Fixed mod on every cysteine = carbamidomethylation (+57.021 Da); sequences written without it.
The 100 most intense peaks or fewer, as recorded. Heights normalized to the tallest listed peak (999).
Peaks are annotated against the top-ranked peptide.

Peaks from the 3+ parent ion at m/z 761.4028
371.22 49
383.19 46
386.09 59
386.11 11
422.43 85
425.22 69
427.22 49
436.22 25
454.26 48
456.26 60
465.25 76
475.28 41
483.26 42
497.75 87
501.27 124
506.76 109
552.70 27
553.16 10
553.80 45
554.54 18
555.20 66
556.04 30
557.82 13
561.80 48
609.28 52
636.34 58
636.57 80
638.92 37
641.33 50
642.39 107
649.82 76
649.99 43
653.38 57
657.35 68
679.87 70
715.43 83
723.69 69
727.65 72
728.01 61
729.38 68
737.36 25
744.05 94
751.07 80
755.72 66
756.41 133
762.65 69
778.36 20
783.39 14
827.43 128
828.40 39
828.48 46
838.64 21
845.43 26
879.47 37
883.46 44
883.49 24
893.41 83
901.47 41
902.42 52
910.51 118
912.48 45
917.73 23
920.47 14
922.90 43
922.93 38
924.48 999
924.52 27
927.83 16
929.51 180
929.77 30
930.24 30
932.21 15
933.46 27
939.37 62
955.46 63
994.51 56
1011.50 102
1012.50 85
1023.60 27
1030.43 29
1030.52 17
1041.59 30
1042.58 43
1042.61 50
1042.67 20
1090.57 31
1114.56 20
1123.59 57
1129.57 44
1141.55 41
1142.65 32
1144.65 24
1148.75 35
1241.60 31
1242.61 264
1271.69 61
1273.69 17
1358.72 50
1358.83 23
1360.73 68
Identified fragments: 371.22 is b(3)+, 483.26 is y(4)-H2O+, 497.75 is y(9)-NH3++, 501.27 is y(4)+, 636.34 is b(12)++, 642.39 is b(6)+, 679.87 is b(13)++, 755.72 is parent-NH3+++, 827.43 is y(7)+, 910.51 is b(9)-H2O+, 924.48 is y(8)+, 1011.50 is y(9)+, 1012.50 is y(9)+ isotope, 1023.60 is b(10)-H2O+, 1041.59 is b(10)+, 1142.65 is b(11)+, 1241.60 is y(11)+, 1271.69 is b(12)+, 1358.72 is b(13)+
Call: KLESAIANTITESPPQTPQEK, probable, 90%
Modifications: none | Monoisotopic mass: 2281.1802 Da | Error: +2.8 ppm | Matched intensity: 36% | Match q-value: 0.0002 | From protein: ENTH domain containing 1 (Enthd1, E9Q1Z2) | Order taken from the database: K1-E3, S4-I6, A7-I10, P15-T17, P18-K21

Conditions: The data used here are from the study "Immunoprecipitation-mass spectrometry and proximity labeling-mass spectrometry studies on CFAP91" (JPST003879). Organism(s): Mus musculus. Conditions of this sample: method: nanoLC-MS/MS, timsTOF Pro. Protease for the digest: trypsin.